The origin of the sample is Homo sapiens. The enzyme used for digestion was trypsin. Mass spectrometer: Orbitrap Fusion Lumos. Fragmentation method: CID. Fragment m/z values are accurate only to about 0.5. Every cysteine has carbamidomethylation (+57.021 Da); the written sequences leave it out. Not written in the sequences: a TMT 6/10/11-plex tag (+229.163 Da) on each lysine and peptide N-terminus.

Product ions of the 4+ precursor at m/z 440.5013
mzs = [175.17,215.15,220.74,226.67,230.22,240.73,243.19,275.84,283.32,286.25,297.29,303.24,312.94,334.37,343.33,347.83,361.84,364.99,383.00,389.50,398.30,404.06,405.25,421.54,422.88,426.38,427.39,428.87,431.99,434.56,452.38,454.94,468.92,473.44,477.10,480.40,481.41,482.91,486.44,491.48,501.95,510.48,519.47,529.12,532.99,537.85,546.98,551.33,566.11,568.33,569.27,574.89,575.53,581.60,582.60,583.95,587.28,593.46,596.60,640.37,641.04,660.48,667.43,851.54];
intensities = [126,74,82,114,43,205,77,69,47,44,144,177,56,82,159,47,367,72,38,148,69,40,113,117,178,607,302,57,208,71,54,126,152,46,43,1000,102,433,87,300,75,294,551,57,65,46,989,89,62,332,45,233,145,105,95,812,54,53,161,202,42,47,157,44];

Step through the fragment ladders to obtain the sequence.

At charge 4+, a precursor m/z of 440.5013 gives a neutral mass of 1757.976 Da.

Take water plus a proton (19.018) as the start and read the y series from the C-terminus:
y1 175.17: +156.15 = R
y2 303.24: +128.07 = Q
y4 568.33: +265.09 = possibly H + Q
y5 667.43: +99.10 = V
What is left from the last y ion to MH+: 1091.55 = an unassigned stretch

Here is the b series, read from the N-terminus and starting from a proton (1.007):
b1 343.33: +342.32 = L/I with the terminal +229.16
b2 480.40: +137.07 = H
b3 593.46: +113.06 = L/I
b5 851.54: +258.08 = tentatively E + E

b 851.54 plus y 667.43 differs from the neutral mass plus two protons by 241.02 = possibly L/I + Q

These singly charged ions give only part of the sequence: LHL{258.08}{241.02}V{265.09}QR. Each L may be isoleucine.

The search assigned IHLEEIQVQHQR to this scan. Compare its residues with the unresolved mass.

258.08: EE, 258.085 by calculation
241.02: IQ, 241.143 by calculation
265.09: QH, 265.117 by calculation
The whole peptide comes to 1757.974 Da, against 1757.976 measured.

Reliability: confident, 99%
Fragment matches: 175.17 (y1), 303.24 (y2), 220.74 (y3(2+)), 568.33 (y4), 667.43 (y5), 334.37 (y5(2+)), 398.30 (y6(2+)), 454.94 (y7(2+)), 519.47 (y8(2+)), 583.95 (y9(2+)), 640.37 (y10(2+)), 343.33 (b1), 480.40 (b2), 240.73 (b2(2+)), 593.46 (b3), 297.29 (b3(2+)), 361.84 (b4(2+)), 851.54 (b5), 426.38 (b5(2+)), 482.91 (b6(2+)), 546.98 (b7(2+)), 596.60 (b8(2+)), 660.48 (b9(2+)), 486.44 (b10(3+)), 286.25 (y2-NH3), 551.33 (y4-NH3), 510.48 (y8-H2O(2+)), 574.89 (y9-H2O(2+)), 452.38 (a2), 481.41 (b2 isotope), 569.27 (y4 isotope)